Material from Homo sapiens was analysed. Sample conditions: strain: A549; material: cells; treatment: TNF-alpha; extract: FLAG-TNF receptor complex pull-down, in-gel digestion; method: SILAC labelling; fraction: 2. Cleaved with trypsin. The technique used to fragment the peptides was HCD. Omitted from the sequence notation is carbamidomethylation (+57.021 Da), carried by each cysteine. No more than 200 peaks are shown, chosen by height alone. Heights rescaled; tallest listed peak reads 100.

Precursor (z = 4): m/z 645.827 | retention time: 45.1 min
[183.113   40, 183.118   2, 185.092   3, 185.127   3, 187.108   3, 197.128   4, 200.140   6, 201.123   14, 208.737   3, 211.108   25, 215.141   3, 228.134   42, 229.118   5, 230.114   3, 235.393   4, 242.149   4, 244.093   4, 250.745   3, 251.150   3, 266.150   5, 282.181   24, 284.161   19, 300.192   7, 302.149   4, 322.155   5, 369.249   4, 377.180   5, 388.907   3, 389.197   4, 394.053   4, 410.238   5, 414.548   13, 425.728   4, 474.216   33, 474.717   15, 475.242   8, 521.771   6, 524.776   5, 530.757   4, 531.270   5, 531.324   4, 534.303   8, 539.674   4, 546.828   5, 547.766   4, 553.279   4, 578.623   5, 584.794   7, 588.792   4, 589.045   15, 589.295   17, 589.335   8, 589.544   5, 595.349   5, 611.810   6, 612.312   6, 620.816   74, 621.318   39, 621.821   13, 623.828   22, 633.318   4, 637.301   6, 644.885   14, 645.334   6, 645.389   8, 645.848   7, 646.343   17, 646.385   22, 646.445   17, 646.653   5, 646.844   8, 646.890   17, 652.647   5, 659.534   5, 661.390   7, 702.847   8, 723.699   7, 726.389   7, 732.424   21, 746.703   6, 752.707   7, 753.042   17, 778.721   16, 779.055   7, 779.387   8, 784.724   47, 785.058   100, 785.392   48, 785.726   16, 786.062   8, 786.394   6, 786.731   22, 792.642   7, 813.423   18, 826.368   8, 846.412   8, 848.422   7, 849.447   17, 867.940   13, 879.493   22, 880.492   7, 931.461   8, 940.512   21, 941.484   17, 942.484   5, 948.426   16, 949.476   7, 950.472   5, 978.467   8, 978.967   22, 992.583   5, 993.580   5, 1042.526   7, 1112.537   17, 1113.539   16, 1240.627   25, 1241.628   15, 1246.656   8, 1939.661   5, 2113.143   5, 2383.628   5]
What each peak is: a2 at 200.140, b2-NH3 at 211.108, b2 at 228.134, int. PSV-H2O at 266.150, int. SVI-H2O at 282.181, int. PSV at 284.161, int. SVI at 300.192, y9^2 at 521.771, int. PSVIH at 534.303, y21^4 at 588.792, y21^4 13C at 589.045, y21^4 13C2 at 589.295, y5 at 589.335, y21^4 13C3 at 589.544, y11-H2O^2 at 611.810, y11-H2O^2 13C at 612.312, y11^2 at 620.816, y11^2 13C at 621.318, y11^2 13C2 at 621.821, y17^3 at 652.647, y6 at 726.389, y21^3 at 784.724, y21^3 13C at 785.058, y21^3 13C2 at 785.392, y21^3 13C3 at 785.726, y7 at 813.423, y8 at 941.484, y8 13C at 942.484, y17^2 at 978.467, y17^2 13C at 978.967, y9 at 1042.526, y11 at 1240.627, y11 13C at 1241.628
Likeliest peptide: LNPSVIHQDATYPTTQSHSDLVR with an M+1 precursor
Match probability: 85%
Modifications: none
Chemical formula: C111H175N33O38
Theoretical neutral mass: 2578.2776 Da
Bonds covered: 8 of 22
Protein match: Rho guanine nucleotide exchange factor 28 (ARHGEF28, Q8N1W1)
Order not shown by the fragments: L1-N2, P3-I6, H7-Y12, P13-T14, S19-R23